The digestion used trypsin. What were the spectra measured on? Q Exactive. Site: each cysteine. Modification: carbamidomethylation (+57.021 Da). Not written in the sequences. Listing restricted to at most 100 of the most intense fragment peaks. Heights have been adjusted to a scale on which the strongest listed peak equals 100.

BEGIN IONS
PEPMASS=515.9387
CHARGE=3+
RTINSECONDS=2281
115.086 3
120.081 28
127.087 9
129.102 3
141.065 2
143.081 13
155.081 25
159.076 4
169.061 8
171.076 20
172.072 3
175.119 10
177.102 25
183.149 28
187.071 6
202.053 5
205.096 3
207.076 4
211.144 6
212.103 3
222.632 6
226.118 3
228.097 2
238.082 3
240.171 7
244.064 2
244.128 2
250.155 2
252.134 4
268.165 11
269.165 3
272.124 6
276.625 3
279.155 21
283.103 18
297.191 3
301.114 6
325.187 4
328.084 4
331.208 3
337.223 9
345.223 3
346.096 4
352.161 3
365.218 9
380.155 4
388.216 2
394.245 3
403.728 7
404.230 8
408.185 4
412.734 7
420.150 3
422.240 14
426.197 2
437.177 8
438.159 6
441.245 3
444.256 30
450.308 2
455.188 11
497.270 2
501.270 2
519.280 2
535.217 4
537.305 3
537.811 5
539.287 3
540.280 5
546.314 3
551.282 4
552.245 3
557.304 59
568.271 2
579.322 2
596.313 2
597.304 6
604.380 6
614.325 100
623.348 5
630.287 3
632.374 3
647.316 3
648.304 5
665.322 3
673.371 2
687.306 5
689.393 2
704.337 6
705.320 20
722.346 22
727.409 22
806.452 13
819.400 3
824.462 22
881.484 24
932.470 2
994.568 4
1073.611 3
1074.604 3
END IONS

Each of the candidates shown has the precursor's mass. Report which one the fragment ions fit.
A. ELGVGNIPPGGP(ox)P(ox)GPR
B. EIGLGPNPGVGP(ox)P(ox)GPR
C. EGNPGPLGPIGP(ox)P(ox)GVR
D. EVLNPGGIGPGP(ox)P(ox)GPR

Choice C (EGNPGPLGPIGP(ox)P(ox)GVR). Count of matched b and y ions: 1 for A, 1 for B, 22 for C and 1 for D.

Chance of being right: 90%
Fragment matches: {"127.087": "int. PG-CO", "143.081": "int. GP(ox)-CO", "155.081": "int. PG", "159.076": "a(2)", "169.061": "b(2)-H2O", "171.076": "int. GP(ox)", "172.072": "int. GN", "175.119": "y(1)", "183.149": "int. PL-CO", "187.071": "b(2)", "211.144": "int. PL", "212.103": "int. NP", "222.632": "y(4) 2+", "252.134": "int. PGP", "268.165": "int. GPL", "279.155": "y(5) 2+", "283.103": "b(3)-H2O", "301.114": "b(3)", "325.187": "int. GPLG", "331.208": "y(3)", "365.218": "int. PGPL", "380.155": "b(4)-H2O", "412.734": "y(8) 2+", "422.240": "int. PGPLG", "437.177": "b(5)-H2O", "438.159": "b(5)-NH3", "441.245": "y(9) 2+", "444.256": "y(4)", "455.188": "b(5)", "535.217": "b(6)-NH3", "540.280": "y(5)-NH3", "546.314": "y(11) 2+", "551.282": "int. PIGP(ox)P(ox)G", "552.245": "b(6)", "557.304": "y(5)", "597.304": "y(6)-NH3", "614.325": "y(6)", "623.348": "y(13) 2+", "647.316": "b(7)-H2O", "648.304": "b(7)-NH3", "665.322": "b(7)", "704.337": "b(8)-H2O", "705.320": "b(8)-NH3", "722.346": "b(8)", "727.409": "y(7)", "819.400": "b(9)", "824.462": "y(8)", "881.484": "y(9)", "994.568": "y(10)"}